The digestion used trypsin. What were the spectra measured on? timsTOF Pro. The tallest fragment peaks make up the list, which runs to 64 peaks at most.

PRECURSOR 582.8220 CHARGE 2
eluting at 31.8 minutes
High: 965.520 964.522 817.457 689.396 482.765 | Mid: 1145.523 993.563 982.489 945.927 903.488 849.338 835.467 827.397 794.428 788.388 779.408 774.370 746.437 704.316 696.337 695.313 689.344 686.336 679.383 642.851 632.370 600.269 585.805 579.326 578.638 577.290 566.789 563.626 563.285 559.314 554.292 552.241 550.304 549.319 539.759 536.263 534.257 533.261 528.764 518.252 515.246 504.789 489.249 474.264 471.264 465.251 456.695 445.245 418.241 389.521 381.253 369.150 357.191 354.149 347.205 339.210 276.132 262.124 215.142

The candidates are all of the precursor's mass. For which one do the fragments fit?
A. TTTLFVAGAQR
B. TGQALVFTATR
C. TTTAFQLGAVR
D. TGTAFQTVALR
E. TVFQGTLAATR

TVFQGTLAATR, listed as E. Matched b and y ions by option: 0 for A, 2 for B, 0 for C, 0 for D and 7 for E.

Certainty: secure, 99%
Matched peaks: 347.205 is y3; 418.241 is y4; 482.765 is y9 2+; 632.370 is y6; 689.396 is y7; 817.457 is y8; 964.522 is y9; 965.520 is y9 13C